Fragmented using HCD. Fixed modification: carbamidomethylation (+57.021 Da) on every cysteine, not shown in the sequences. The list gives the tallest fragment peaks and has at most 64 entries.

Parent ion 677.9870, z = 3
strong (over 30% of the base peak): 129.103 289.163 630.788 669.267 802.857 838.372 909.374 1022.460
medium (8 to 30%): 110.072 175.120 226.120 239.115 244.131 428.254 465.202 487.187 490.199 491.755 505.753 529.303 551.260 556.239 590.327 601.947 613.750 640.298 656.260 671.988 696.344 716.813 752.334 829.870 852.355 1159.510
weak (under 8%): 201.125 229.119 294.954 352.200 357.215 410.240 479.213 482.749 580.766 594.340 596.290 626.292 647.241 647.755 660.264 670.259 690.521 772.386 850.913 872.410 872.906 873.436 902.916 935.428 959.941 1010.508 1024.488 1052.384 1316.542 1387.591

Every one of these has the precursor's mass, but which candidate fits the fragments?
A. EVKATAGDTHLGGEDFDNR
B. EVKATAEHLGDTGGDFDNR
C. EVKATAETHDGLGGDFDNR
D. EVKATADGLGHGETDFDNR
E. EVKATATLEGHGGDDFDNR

Candidate A: EVKATAGDTHLGGEDFDNR. The b and y ions that match come to 21 for A, 12 for B, 12 for C, 14 for D and 12 for E.

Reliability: 0.99
What each peak is:
* 110.07 = immonium H
* 175.12 = y_1+
* 201.13 = a_2+
* 226.12 = internal ATA-H2O
* 229.12 = b_2+
* 239.12 = internal TH
* 244.13 = internal ATA
* 289.16 = y_2+
* 352.20 = internal THL
* 357.22 = b_3+
* 410.24 = b_4-H2O+
* 428.25 = b_4+
* 505.75 = b_10++
* 529.30 = b_5+
* 551.26 = y_4+
* 601.95 = y_17+++
* 630.79 = y_11++
* 671.99 = p-H2O+++
* 716.81 = y_13++
* 752.33 = y_14++
* 772.39 = b_8+
* 802.86 = y_15++
* 829.87 = y_16-NH3++
* 838.37 = y_16++
* 852.36 = y_7+
* 872.41 = b_17++
* 872.91 = b_17++ isotope
* 873.44 = b_9+
* 909.37 = y_8+
* 1010.51 = b_10+
* 1022.46 = y_9+
* 1159.51 = y_10+